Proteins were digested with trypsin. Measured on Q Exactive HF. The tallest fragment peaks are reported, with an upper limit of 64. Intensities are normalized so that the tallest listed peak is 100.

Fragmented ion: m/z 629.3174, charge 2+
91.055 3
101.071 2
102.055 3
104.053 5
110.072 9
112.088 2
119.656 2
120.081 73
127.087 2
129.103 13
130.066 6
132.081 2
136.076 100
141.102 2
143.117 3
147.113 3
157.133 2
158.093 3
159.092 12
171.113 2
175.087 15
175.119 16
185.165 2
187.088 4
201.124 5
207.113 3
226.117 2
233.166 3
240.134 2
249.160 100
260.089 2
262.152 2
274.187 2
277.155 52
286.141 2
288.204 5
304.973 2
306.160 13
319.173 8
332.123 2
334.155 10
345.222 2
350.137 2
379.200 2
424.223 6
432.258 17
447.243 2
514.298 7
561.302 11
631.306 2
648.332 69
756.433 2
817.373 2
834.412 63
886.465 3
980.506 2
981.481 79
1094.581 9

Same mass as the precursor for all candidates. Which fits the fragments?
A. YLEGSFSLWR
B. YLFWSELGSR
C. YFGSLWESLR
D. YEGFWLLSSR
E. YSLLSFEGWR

B fits best.

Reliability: high, 99%
Marked peaks: 175.119 y1+, 262.152 y2+, 319.173 y3+, 432.258 y4+, 561.302 y5+, 648.332 y6+, 834.412 y7+, 981.481 y8+, 277.155 b2+, 424.223 b3+, 158.093 y1-NH3+, 631.306 y6-NH3+, 249.160 a2+, 143.117 internal LG-CO, 171.113 internal LG, 306.160 internal FW-CO, 334.155 internal FW, 447.243 internal LFW, 102.055 imm(E), 112.088 imm(R-NH3), 120.081 imm(F), 136.076 imm(Y), 159.092 imm(W)